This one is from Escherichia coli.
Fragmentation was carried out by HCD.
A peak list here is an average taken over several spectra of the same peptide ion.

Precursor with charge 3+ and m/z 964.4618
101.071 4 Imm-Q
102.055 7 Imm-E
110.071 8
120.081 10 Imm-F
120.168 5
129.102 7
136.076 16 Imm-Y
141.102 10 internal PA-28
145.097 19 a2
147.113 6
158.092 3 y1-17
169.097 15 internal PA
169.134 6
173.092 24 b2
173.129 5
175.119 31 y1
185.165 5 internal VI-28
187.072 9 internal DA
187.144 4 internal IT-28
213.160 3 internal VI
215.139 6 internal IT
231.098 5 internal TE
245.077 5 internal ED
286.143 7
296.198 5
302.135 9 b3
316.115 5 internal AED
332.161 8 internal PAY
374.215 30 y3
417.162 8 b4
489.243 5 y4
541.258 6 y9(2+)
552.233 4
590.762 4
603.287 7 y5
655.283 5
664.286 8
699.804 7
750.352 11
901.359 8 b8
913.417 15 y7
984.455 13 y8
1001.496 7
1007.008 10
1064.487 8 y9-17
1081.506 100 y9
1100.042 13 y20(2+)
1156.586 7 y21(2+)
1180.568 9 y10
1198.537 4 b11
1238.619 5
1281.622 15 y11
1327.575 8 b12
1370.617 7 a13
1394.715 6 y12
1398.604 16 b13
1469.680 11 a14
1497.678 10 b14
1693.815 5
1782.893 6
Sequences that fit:
1) TAEDYLGEPVTEAVITVPAYFNDAQR + a sodium ion in place of a proton (+21.982 Da) (site open) (very high)
Source protein: Chaperone protein DnaK (dnaK, P0A6Y8)
Position in protein: 126-151
Organism: Escherichia coli